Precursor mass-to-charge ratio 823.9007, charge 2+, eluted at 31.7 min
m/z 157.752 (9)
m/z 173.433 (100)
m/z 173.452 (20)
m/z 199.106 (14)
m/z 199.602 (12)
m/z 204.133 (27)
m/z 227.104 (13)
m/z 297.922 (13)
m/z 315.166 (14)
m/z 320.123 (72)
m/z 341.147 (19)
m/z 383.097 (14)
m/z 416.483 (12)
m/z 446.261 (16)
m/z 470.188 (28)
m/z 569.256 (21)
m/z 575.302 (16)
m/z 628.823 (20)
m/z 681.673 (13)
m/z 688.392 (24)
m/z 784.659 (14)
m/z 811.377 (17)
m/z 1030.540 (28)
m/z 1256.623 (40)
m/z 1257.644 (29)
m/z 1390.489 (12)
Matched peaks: 204.133 y2 +GK, 446.261 y4 +LE, 575.302 y5 +E, 688.392 y6 +L, 1030.540 y9 +NEV, 1256.623 y11 +PE, 628.823 y11^2+, 320.123 b3 +GDF, 315.166 y3-H2O, 199.106 internal PE-CO, 227.104 internal PE, 341.147 internal PEN, 470.188 internal PENE, 569.256 internal PENEV
Likeliest peptide: GDFAPENEVLELEGK
Chance of being right: 0.99
Modifications: none; Molecular formula: C72H111N17O27; Monoisotopic mass: 1645.7835 Da; Precursor error: +2.0 ppm; Bond coverage: 7 of 14; Taxon: Clostridioides difficile; Neutral mass: 1645.787 Da; Residues whose order the peaks leave open: G1-F3, P5-E6, N7-V9, L12-E13, G14-K15

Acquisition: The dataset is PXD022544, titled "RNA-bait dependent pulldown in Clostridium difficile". Species of origin: Clostridioides difficile 630. RNA-binding proteins of Clostridium difficile strain 630 were captured from cell lysate with biotinylated bait RNAs on streptavidin beads and identified by mass spectrometry. Bait RNAs coupled to adaptor-biotin streptavidin Dynabeads M-270; lysate applied, washed, eluted with LDS sample buffer; LC-MS/MS on Orbitrap Fusion. Recorded for this sample: strain: 630; material: cell lysate; extract: RNA-bait pull-down eluate (streptavidin beads). Proteolysis was carried out with trypsin. Precursors were fragmented using HCD; instrument: Orbitrap Fusion.